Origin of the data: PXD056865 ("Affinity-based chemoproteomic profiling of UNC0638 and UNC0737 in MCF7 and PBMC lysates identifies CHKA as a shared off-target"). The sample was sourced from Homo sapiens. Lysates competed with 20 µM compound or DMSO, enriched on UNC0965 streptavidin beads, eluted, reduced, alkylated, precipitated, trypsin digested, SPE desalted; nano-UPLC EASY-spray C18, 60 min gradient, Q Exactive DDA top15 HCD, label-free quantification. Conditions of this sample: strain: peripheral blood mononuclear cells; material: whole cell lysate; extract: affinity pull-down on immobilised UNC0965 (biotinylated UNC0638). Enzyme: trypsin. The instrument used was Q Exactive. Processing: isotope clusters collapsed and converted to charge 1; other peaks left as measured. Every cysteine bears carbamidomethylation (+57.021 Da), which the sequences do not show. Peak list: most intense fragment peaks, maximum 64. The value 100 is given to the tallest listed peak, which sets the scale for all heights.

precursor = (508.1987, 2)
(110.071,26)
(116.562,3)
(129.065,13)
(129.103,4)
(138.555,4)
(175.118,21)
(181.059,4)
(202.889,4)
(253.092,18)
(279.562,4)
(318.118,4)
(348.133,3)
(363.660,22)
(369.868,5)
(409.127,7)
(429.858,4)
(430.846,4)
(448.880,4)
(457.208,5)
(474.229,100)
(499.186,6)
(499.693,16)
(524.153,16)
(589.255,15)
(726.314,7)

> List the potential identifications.
ECHDPSDR [near certain, 99%]

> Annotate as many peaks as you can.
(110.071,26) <imm. H>
(116.562,3) <?>
(129.065,13) <?>
(129.103,4) <?>
(138.555,4) <?>
(175.118,21) <y1>
(181.059,4) <?>
(202.889,4) <?>
(253.092,18) <internal-HD>
(279.562,4) <?>
(318.118,4) <?>
(348.133,3) <?>
(363.660,22) <y6²⁺>
(369.868,5) <?>
(409.127,7) <b3-H2O>
(429.858,4) <?>
(430.846,4) <?>
(448.880,4) <?>
(457.208,5) <?>
(474.229,100) <y4>
(499.186,6) <p-H2O²⁺>
(499.693,16) <?>
(524.153,16) <b4-H2O>
(589.255,15) <y5>
(726.314,7) <y6>